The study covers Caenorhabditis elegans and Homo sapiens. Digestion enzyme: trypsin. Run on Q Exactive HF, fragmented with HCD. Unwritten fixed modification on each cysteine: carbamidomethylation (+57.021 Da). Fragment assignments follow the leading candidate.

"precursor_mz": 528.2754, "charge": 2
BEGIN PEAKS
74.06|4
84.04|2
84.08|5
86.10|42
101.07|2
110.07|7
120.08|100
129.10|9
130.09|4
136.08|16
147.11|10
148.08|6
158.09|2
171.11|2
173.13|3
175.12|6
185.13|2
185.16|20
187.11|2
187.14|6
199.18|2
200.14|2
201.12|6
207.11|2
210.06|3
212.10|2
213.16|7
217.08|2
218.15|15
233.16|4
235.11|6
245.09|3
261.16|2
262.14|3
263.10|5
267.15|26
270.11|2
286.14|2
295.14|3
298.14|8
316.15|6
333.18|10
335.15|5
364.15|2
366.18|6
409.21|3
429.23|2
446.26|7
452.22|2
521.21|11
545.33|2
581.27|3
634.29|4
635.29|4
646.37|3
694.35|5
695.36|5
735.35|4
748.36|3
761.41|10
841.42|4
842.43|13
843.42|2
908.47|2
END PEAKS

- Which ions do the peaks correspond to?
  147.11 y1 | 218.15 y2 | 333.18 y3 | 446.26 y4 | 545.33 y5 | 646.37 y6 | 761.41 y7 | 908.47 y8 | 295.14 b2 | 129.10 y1-H2O | 130.09 y1-NH3 | 200.14 y2-H2O | 201.12 y2-NH3 | 316.15 y3-NH3 | 429.23 y4-NH3 | 267.15 a2 | 185.16 int(VI-CO) | 213.16 int(VI) | 217.08 int(DT) | 235.11 int(FD-CO) | 263.10 int(FD) | 364.15 int(FDT) | 74.06 immonium T | 84.08 immonium K-NH3 | 86.10 immonium L/I | 120.08 immonium F

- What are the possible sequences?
  FFDTVIDAK (99%)

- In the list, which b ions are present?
  b2.

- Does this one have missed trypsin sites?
  Zero.